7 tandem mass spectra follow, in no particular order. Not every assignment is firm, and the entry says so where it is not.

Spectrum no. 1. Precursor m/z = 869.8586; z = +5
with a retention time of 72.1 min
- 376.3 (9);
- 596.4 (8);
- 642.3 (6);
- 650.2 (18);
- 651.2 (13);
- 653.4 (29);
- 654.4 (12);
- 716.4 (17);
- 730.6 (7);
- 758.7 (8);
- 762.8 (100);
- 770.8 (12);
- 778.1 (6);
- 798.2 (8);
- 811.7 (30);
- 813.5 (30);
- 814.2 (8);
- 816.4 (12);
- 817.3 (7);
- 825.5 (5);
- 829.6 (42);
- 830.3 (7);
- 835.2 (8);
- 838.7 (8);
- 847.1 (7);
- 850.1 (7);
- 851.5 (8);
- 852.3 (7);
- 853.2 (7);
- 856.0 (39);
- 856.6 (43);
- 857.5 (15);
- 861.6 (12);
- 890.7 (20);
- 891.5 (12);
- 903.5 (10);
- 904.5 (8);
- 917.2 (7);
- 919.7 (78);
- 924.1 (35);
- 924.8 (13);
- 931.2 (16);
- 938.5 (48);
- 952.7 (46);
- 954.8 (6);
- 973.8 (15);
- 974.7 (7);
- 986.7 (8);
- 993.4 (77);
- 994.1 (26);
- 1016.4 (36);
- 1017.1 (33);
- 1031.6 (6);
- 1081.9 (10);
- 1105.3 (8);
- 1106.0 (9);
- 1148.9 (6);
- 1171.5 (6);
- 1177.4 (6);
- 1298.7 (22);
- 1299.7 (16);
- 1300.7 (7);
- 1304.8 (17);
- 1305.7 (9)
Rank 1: [+229.1629]-RPLEQQQPHHIPTSAPVYQQPQQQPVAQSYGGYK[+229.1629] picked at isotope +1 (about even, 60%); else none of these (about even, 40%)
Explained peaks: y1 at 376.3 | y3 or b3 at 596.4 | y10(2+) at 650.2 | y4 at 653.4 | y4 13C at 654.4 | b17(3+) at 716.4 | b18(3+) at 770.8 | y12(2+) at 778.1 | b19(3+) at 813.5 | y5 at 816.4 | y5 13C at 817.3 | b20(3+) at 856.0 | y14(2+) at 890.7 | y6 at 903.5 | b22(3+) or b14-H2O(2+) at 931.2 | b23(3+) at 973.8 | b24(3+) at 1016.4 | y7 at 1031.6 | b26(3+) at 1081.9 | b27(3+) at 1105.3 | y10 at 1298.7 | y10 13C at 1299.7

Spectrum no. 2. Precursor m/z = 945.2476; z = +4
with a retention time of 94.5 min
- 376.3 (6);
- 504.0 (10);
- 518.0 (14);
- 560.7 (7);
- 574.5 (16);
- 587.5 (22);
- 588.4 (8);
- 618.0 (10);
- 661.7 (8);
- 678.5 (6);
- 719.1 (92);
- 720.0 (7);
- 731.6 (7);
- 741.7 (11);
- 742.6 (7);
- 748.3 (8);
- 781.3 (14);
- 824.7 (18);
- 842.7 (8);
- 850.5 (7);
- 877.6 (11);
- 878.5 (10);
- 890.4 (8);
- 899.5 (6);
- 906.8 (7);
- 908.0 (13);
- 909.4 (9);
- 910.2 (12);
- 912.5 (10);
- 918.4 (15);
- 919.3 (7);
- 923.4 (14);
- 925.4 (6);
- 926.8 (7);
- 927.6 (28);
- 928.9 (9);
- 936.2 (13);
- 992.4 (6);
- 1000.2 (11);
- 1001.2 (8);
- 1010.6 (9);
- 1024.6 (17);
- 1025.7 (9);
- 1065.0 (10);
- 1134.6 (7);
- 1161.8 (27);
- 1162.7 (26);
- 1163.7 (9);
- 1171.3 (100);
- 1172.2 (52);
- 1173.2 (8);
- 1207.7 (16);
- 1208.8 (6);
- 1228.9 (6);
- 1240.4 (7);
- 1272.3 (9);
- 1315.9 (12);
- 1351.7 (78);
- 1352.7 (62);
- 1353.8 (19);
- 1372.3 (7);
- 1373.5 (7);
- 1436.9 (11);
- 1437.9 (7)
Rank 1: [+229.1629]-K[+229.1629]PGPPVLSSDPNMLSNEEAGHHFEQMLK[+229.1629] picked at isotope +1 (highly likely, 90%); else [+229.1629]-K[+229.1629]PGPPVLSSDPN[+0.9840]MLSNEEAGHHFEQMLK[+229.1629] (less likely, 10%)
Modified residues: a TMT 6/10/11-plex tag on the N-terminus, a TMT 6/10/11-plex tag on K1 and a TMT 6/10/11-plex tag on K28
Molecular formula: C158[13C]12H269N40[15N]3O49S2
Explained intensity: 46%
Protein: Nuclear pore complex protein Nup155 (NUP155, O75694)
Explained peaks for the first candidate: y1 at 376.3 | b6(2+) at 518.0 | b7(2+) at 574.5 | b1 at 587.5 | b1 13C at 588.4 | b8(2+) at 618.0 | b9(2+) at 661.7 | y9(2+) at 678.5 | b10(2+) at 719.1 | y4-NH3 at 731.6 | b3 at 741.7 | y18(3+) at 781.3 | b12(2+) at 824.7 | y5 at 877.6 | y15(2+) at 1000.2 | y6 at 1024.6 | y6 13C at 1025.7 | y7 at 1161.8 | y18(2+) at 1171.3 | y19(2+) at 1228.9 | b20(2+) at 1240.4 | y20(2+) at 1272.3 | y21(2+) at 1315.9 | y22(2+) at 1372.3 | b10 at 1436.9 | b10 13C at 1437.9

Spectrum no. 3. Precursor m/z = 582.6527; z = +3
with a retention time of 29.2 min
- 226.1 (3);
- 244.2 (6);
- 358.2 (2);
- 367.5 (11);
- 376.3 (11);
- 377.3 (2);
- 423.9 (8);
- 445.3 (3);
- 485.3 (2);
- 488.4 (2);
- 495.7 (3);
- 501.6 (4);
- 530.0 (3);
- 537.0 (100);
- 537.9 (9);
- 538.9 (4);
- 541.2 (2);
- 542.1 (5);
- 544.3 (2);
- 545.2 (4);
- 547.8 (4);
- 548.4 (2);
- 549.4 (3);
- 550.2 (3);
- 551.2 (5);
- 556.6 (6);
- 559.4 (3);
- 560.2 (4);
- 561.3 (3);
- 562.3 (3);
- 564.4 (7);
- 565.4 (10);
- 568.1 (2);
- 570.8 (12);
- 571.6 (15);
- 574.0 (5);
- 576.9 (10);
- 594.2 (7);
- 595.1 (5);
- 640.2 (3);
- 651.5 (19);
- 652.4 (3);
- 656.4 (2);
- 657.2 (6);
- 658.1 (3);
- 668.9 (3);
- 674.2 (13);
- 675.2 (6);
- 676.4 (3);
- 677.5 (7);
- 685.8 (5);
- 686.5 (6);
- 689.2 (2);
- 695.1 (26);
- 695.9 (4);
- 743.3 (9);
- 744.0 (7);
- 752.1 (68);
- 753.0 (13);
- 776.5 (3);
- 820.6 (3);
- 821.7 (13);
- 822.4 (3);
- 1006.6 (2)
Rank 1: NENSNDPELK[+229.1629]K[+229.1629] (almost certain, 99%)
Modified residues: a TMT 6/10/11-plex tag on K10 and a TMT 6/10/11-plex tag on K11
Molecular formula: C68[13C]8H126N18[15N]2O26
Explained intensity: 55%
Protein: DnaJ homolog subfamily C member 10 (DNAJC10, Q8IXB1)
Explained peaks: b2-H2O at 226.1 | b2 at 244.2 | y2(2+) at 367.5 | y1 at 376.3 | y1 13C at 377.3 | b4 at 445.3 | y5(2+) at 537.0 | b5 at 559.4 | prec-H2O(3+) at 576.9 | y7(2+) at 651.5 | b6 at 674.2 | b6 13C at 675.2 | y8(2+) at 695.1 | y9-H2O(2+) or a7 at 743.3 | y9(2+) at 752.1

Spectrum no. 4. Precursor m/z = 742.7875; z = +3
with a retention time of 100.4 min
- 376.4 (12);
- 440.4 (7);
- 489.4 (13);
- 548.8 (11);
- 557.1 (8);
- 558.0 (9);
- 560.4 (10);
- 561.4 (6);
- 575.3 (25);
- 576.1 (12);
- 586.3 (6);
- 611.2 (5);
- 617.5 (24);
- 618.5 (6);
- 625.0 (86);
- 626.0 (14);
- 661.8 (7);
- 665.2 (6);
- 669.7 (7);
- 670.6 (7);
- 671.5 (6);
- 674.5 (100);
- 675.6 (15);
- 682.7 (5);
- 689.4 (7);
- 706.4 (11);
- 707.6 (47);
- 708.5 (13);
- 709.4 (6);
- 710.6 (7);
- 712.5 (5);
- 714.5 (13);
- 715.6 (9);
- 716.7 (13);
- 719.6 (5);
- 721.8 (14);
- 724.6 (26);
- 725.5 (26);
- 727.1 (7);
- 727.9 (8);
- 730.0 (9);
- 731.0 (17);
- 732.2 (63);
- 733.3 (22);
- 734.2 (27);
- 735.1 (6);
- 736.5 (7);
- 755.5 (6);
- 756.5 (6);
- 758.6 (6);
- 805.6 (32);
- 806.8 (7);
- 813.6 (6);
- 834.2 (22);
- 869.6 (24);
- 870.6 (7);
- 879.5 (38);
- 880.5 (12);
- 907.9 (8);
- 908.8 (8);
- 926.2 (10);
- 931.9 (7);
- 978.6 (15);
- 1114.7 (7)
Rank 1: [+229.1629]-K[+229.1629]VTGASFVVFN[+0.9840]GALK[+229.1629] (almost certain, 98%)
Modified residues: a TMT 6/10/11-plex tag on the N-terminus, a TMT 6/10/11-plex tag on K1, deamidation on N11 and a TMT 6/10/11-plex tag on K15
Molecular formula: C96[13C]12H175N20[15N]3O26
Explained intensity: 45%
Protein: Zinc finger FYVE domain-containing protein 16 (ZFYVE16, Q7Z3T8)
Explained peaks: y1 at 376.4 | y6(2+) at 440.4 | y2 at 489.4 | y3 at 560.4 | b7(2+) at 575.3 | y4 at 617.5 | y4 13C at 618.5 | b8(2+) at 625.0 | b9(2+) at 674.5 | y5-H2O at 714.5 | b11(2+) at 805.6 | b12(2+) at 834.2 | b13(2+) at 869.6 | y6 at 879.5 | y6 13C at 880.5 | b14(2+) at 926.2 | y7 at 978.6

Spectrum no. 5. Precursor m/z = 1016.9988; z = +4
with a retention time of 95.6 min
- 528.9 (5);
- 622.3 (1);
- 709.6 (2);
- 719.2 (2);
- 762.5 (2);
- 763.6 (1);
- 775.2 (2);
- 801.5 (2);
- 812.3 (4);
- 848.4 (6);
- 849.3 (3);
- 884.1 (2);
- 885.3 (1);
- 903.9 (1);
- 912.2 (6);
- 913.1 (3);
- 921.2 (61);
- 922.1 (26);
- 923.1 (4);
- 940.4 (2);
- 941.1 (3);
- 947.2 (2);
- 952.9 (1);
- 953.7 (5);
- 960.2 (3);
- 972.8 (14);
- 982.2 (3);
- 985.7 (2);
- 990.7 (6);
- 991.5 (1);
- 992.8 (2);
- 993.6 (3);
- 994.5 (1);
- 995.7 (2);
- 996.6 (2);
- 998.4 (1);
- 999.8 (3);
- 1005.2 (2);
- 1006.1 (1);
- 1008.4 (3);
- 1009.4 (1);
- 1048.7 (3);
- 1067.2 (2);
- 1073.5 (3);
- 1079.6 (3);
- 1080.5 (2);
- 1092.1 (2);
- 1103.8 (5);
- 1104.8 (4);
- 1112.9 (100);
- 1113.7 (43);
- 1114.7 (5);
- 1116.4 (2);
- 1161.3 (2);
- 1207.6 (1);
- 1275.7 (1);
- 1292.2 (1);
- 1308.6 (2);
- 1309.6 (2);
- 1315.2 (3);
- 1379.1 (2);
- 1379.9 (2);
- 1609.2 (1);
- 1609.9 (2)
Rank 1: [+229.1629]-AFPQLGGRPGPEGEGSLESQ[+0.9840]PPPLQTQAC[+57.0215]PESSC[+57.0215]LR (less likely, 30%); else [+229.1629]-AFPQLGGRPGPEGEGSLESQPPPLQTQAC[+57.0215]PESSC[+57.0215]LR picked at isotope +1 (less likely, 25%); else [+229.1629]-AFPQLGGRPGPEGEGSLESQPPPLQ[+0.9840]TQAC[+57.0215]PESSC[+57.0215]LR (less likely, 20%); else [+229.1629]-AFPQ[+0.9840]LGGRPGPEGEGSLESQPPPLQTQAC[+57.0215]PESSC[+57.0215]LR (less likely, 5%); else none of these (less likely, 20%)
Protein: Protein HEXIM1 (HEXIM1, O94992)
Explained peaks for the first candidate: b8(2+) at 528.9 | y7 at 848.4 | y7 13C at 849.3 | y16(2+) at 921.2 | b18(2+) at 1005.2 | y8 at 1008.4 | y8 13C at 1009.4 | b19(2+) at 1048.7 | y9 at 1079.6 | y9 13C at 1080.5 | b20(2+) at 1112.9 | y11 at 1308.6 | y11 13C at 1309.6

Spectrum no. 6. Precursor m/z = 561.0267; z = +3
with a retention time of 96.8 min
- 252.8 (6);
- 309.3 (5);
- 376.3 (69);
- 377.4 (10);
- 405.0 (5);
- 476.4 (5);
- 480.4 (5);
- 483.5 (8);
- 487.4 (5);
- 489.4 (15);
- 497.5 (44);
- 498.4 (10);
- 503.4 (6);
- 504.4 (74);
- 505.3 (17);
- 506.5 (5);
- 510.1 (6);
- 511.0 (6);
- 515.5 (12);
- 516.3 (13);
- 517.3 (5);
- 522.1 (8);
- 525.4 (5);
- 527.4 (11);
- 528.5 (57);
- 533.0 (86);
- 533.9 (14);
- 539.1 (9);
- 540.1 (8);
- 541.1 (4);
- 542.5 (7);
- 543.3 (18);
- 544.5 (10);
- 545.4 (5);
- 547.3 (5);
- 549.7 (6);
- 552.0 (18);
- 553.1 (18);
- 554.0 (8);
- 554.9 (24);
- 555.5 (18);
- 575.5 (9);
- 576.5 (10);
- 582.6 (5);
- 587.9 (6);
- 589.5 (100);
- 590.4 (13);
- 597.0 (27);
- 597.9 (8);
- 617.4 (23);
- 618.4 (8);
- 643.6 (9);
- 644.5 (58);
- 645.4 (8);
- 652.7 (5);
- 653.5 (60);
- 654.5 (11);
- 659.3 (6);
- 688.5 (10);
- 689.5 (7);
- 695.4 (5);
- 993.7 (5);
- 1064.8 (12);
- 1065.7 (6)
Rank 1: RLAAVALINAAIQK[+229.1629] (almost certain, 99%)
Modified residues: a TMT 6/10/11-plex tag on K14
Molecular formula: C73[13C]4H138N21[15N]O19
Explained intensity: 58%
Protein: Ras GTPase-activating-like protein IQGAP1 (IQGAP1, P46940)
Explained peaks: y2(2+) at 252.8 | y3(2+) at 309.3 | y1 at 376.3 | y1 13C at 377.4 | b8(2+) at 405.0 | a5 at 483.5 | y2-NH3 at 487.4 | b10(2+) at 497.5 | y2 at 504.4 | y2 13C at 505.3 | b11(2+) at 533.0 | b6 at 582.6 | b12(2+) at 589.5 | y3 at 617.4 | y3 13C at 618.4 | b13-H2O(2+) at 644.5 | b13(2+) at 653.5 | y4 at 688.5 | b7 at 695.4 | b10 at 993.7 | b11 at 1064.8 | b11 13C at 1065.7

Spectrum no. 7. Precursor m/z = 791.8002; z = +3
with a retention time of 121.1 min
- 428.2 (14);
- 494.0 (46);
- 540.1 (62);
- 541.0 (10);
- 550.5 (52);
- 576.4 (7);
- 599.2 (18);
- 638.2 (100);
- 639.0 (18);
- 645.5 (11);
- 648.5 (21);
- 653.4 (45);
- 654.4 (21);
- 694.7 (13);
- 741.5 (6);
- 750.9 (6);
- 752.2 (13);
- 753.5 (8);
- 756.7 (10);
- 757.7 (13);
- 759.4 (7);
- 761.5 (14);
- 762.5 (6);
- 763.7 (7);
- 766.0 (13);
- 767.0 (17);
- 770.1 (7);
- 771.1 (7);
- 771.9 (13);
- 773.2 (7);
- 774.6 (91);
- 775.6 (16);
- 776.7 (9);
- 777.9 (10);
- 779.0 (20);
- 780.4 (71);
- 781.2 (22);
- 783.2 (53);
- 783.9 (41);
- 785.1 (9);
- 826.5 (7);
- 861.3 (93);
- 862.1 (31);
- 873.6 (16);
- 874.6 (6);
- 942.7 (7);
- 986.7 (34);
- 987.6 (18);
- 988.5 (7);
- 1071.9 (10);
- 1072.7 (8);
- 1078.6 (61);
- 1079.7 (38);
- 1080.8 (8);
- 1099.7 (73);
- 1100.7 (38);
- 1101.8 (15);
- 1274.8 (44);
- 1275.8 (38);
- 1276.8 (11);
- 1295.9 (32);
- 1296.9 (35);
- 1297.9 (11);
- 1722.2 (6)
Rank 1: [+229.1629]-FQASPLLLPVPTQVPQPVGR (highly likely, 90%)
Modified residues: a TMT 6/10/11-plex tag on the N-terminus
Molecular formula: C108[13C]4H182N27[15N]O28
Explained intensity: 58%
Protein: Coiled-coil domain-containing protein 22 (CCDC22, O60826)
Explained peaks: y4 at 428.2 | b7(2+) at 494.0 | y10(2+) at 540.1 | b8(2+) at 550.5 | b3 at 576.4 | b9(2+) at 599.2 | y12(2+) at 638.2 | b4-H2O at 645.5 | b10(2+) at 648.5 | y6 at 653.4 | y6 13C at 654.4 | y13(2+) at 694.7 | y14(2+) at 750.9 | b14(2+) at 861.3 | b6 at 873.6 | b6 13C at 874.6 | b7 at 986.7 | b7 13C at 987.6 | b18(2+) at 1071.9 | y10 at 1078.6 | y10 13C at 1079.7 | b8 at 1099.7 | b8 13C at 1100.7 | y12 at 1274.8 | y12 13C at 1275.8 | b10 at 1295.9

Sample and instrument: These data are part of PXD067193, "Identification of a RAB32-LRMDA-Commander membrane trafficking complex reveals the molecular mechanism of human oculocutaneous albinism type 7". The biological material was derived from Homo sapiens. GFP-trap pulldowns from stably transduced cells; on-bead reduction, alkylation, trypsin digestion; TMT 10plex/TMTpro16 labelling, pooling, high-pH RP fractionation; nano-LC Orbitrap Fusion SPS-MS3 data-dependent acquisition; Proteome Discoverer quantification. Sample conditions: material: GFP-trap pulldown from cultured cells; treatment: GFP-trap pull-down; method: TMT 10plex, high-pH fractionated, SPS-MS3, Proteome Discoverer result file. The peptides result from digestion with trypsin. Ions fragmented via CID. Fragment masses are of low resolution, good to about 0.5 m/z.